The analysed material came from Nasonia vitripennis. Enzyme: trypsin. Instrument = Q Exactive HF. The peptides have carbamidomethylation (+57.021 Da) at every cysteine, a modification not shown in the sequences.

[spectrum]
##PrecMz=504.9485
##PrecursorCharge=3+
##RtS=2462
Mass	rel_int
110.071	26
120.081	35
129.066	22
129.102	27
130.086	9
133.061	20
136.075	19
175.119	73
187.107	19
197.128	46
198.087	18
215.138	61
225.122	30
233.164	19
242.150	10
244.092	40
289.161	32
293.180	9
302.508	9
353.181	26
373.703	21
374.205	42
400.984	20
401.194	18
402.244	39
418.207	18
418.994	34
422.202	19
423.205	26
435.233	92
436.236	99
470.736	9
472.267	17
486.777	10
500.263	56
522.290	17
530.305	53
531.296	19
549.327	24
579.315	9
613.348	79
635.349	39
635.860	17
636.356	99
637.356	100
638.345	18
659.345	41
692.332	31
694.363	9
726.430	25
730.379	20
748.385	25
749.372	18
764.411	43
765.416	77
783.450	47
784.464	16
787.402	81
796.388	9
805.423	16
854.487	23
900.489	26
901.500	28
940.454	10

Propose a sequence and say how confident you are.
RPM(ox)VILGAEQLNR
Match probability: 99%

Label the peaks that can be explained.
y_1	175.119
int LGA	242.150
y_2	289.161
b_3	401.194
y_3	402.244
a_4	472.267
b_4	500.263
y_4	530.305
b_5	613.348
y_5	659.345
b_6	726.430
y_6	730.379
b_7	783.450
y_7	787.402
b_8	854.487
y_8	900.489

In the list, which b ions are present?
b3, b4, b5, b6, b7 and b8.

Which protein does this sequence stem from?
NADH-ubiquinone oxidoreductase 75 kDa subunit, mitochondrial (A0A7M7R297), residues 481 to 493; the same sequence is also encoded elsewhere (other genes: 3).

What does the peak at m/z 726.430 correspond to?
The ion at m/z 726.430 is b_6, corresponding to the first 6 residues (RPMVIL), charge 1+.